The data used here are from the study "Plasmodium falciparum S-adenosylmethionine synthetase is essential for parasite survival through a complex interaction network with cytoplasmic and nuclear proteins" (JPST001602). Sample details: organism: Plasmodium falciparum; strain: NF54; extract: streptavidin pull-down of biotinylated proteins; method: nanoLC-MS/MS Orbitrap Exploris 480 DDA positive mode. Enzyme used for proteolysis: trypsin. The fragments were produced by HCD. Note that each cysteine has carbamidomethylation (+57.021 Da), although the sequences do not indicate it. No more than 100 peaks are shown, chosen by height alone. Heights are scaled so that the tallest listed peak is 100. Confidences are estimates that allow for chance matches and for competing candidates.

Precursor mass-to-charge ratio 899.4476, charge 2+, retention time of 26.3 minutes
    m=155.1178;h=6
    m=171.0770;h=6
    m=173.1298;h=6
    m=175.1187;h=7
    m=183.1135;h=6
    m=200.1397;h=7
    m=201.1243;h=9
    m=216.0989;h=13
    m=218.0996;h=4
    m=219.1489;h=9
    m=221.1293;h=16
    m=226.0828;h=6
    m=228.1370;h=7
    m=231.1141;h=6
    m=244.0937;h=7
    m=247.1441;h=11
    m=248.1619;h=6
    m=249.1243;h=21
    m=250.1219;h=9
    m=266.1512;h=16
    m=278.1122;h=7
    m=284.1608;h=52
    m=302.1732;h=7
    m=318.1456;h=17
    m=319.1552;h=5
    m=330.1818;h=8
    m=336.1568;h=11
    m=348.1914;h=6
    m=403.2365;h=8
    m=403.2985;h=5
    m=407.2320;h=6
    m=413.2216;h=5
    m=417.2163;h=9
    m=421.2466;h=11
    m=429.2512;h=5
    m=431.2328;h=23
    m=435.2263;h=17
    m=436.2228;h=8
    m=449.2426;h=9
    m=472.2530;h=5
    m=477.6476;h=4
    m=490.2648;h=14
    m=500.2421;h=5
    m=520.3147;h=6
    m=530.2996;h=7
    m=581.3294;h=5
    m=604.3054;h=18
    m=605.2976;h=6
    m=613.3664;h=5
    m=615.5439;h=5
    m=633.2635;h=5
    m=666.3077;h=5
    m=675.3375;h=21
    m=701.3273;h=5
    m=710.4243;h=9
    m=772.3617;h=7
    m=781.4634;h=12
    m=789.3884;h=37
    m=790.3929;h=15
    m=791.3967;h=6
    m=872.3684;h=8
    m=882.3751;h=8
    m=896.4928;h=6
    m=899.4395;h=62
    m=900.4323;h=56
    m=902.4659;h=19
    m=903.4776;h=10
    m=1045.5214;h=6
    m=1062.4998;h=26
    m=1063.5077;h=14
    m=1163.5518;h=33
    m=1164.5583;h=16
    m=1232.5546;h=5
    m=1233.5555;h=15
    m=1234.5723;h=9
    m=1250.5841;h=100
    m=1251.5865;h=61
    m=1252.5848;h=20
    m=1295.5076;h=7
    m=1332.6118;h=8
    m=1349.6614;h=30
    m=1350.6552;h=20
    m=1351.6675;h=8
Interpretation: LSTFVSTCINANNQTK
Probability correct: 99%
Lower-ranked matches: none in contention
Modified residues: only the fixed ones
Theoretical neutral mass: 1796.8727 Da
Precursor mass error: +4.4 ppm
Share of listed intensity explained: 67%
Bonds covered: 12 of 15
Precursor neutral mass: 1796.881 Da
Fragment matches: 248.1619 y2, 490.2648 y4, 604.3054 y5, 675.3375 y6, 789.3884 y7, 902.4659 y8, 1062.4998 y9, 1163.5518 y10, 1250.5841 y11, 1349.6614 y12, 201.1243 b2, 302.1732 b3, 449.2426 b4, 472.2530 y4-H2O, 772.3617 y7-NH3, 1232.5546 y11-H2O, 1233.5555 y11-NH3, 1332.6118 y12-NH3, 183.1135 b2-H2O, 284.1608 b3-H2O, 431.2328 b4-H2O, 530.2996 b5-H2O, 173.1298 a2, 421.2466 a4, 200.1397 internal IN-CO, 219.1489 internal FV-CO, 221.1293 internal TF-CO, 228.1370 internal IN, 231.1141 internal TF-H2O, 247.1441 internal FV, 249.1243 internal TF, 318.1456 internal STF-H2O, 330.1818 internal TFV-H2O, 336.1568 internal STF, 348.1914 internal TFV, 435.2263 internal STFV, 790.3929 y7 13C, 791.3967 y7 13C2, 1063.5077 y9 13C, 1164.5583 y10 13C, 1251.5865 y11 13C, 1252.5848 y11 13C2, 1350.6552 y12 13C, 1351.6675 y12 13C2